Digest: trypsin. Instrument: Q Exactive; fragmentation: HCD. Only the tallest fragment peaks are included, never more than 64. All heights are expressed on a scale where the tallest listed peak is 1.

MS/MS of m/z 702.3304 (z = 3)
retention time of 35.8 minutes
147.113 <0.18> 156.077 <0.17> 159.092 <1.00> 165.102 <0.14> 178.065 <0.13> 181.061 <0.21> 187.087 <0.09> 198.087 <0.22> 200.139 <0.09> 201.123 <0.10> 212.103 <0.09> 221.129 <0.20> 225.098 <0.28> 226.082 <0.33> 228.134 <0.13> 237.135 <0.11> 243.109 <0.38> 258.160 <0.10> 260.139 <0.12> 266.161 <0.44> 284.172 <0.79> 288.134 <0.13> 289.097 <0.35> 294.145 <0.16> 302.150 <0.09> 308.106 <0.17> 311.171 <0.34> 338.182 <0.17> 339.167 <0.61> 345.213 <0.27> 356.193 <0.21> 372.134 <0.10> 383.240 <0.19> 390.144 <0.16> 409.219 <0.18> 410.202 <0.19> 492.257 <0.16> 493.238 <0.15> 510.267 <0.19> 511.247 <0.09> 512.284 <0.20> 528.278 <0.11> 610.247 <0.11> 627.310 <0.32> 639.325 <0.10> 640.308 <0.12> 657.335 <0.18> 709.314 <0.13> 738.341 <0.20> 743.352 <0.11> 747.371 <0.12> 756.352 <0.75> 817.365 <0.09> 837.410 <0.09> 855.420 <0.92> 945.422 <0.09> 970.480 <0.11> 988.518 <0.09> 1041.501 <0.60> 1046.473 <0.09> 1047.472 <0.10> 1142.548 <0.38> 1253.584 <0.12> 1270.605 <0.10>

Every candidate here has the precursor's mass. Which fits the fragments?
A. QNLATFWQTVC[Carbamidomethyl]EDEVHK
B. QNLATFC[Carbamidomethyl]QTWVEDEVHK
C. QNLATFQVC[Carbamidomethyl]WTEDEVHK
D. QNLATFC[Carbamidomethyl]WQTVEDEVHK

B, peptide QNLATFC[Carbamidomethyl]QTWVEDEVHK.

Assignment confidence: very strong, 99%
Fragment annotation:
147.113 → y1
159.092 → immonium W
200.139 → int(NL-CO)
225.098 → b2-H2O
226.082 → b2-NH3
228.134 → int(NL)
237.135 → int(VH)
243.109 → b2
260.139 → int(TW-CO)
266.161 → y2-H2O
284.172 → y2
288.134 → int(TW)
289.097 → int(C[Carbamidomethyl]Q)
308.106 → int(FC[Carbamidomethyl])
338.182 → b3-H2O
339.167 → b3-NH3
356.193 → b3
372.134 → int(C[Carbamidomethyl]QT-H2O)
383.240 → y3
390.144 → int(C[Carbamidomethyl]QT)
409.219 → b4-H2O
410.202 → b4-NH3
510.267 → b5-H2O
511.247 → b5-NH3
512.284 → y4
528.278 → b5
627.310 → y5
657.335 → b6-H2O
738.341 → y6-H2O
756.352 → y6
817.365 → b7-H2O
837.410 → y7-H2O
855.420 → y7
945.422 → b8-H2O
1041.501 → y8
1046.473 → b9-H2O
1047.472 → b9-H2O 13C
1142.548 → y9
1253.584 → y10-NH3
1270.605 → y10
Apparently also in the isolation window: RPEVM[Oxidation]GGIGGFGALC[Carbamidomethyl]ELPTK (3+, m/z 702.36): y3 345.213, b7 743.352, y6 747.371, b10 970.480, y9 988.518